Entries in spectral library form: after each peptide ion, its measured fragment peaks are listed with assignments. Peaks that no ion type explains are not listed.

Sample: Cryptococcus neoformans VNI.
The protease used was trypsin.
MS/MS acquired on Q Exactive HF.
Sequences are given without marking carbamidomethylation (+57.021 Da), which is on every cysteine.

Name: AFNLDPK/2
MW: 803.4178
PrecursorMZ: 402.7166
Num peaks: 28
70.066 67 P immonium
84.081 39 K-NH3 immonium
86.097 492 L/I immonium
87.056 76 N immonium
88.040 11 D immonium
101.108 22 K immonium
120.081 538 F immonium
129.103 87 y1-H2O
130.086 11 y1-NH3
147.113 57 y1
191.118 785 a2
200.139 15 int. NL-CO
219.113 204 b2
226.155 96 y2-H2O
228.135 105 int. NL
244.166 999 y2
262.119 46 int. FN
333.156 71 b3
343.162 61 int. NLD
359.194 29 y3
375.204 11 int. FNL
472.278 45 y4
490.231 34 int. FNLD
544.241 23 b5-NH3
561.267 13 b5
569.295 38 y5-NH3
586.320 374 y5
733.389 27 y6
Confidence: 0.99